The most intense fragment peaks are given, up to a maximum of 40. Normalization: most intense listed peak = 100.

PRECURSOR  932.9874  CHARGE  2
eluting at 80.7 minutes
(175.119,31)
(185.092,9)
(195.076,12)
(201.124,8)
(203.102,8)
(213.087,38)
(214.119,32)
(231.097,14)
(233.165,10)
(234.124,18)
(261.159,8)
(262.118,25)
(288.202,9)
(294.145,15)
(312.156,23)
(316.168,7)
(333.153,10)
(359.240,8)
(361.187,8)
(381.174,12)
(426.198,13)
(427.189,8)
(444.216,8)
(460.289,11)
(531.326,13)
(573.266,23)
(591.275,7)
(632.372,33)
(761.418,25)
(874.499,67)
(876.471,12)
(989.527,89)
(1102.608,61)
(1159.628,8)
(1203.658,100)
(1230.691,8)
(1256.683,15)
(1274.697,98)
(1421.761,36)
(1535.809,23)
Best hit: ETVNFATLDLETATAIR [99%]
PTMs: none | Chemical formula: C81H133N21O29 | Theoretical neutral mass: 1863.9578 Da | Mass error: +1.3 ppm | Intensity explained: 88% | Backbone bonds with an ion: 15 of 16 | Protein match: Phosphoenolpyruvate carboxylase (SAMN04488557_3110, A0A1I7NRU6) | Measured neutral mass: 1863.960 Da | Termini: one end was not made by the enzyme | Order taken from the database: E1-T2
Peak assignments: 1203.658 [y11] | 1274.697 [y12] | 989.527 [y9] | 874.499 [y8] | 1102.608 [y10] | 213.087 [b2-H2O] | 1421.761 [y13] | 632.372 [y6] | 214.119 [internal VN] | 175.119 [y1] | 761.418 [y7] | 262.118 [internal NF] | 1535.809 [y14] | 573.266 [b5-H2O] | 312.156 [b3-H2O] | 234.124 [internal NF-CO] | 1256.683 [y12-H2O] | 231.097 [b2] | 426.198 [b4-H2O] | 531.326 [y5] | 460.289 [y4] | 333.153 [internal NFA] | 288.202 [y2] | 201.124 [internal TV] | 359.240 [y3] | 361.187 [internal VNF] | 203.102 [a2] | 591.275 [b5]

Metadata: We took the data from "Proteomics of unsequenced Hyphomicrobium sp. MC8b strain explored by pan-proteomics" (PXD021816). This one is from Hyphomicrobium sp. MC8b. Enzymatic digestion was performed using trypsin. These spectra were measured on Q Exactive HF.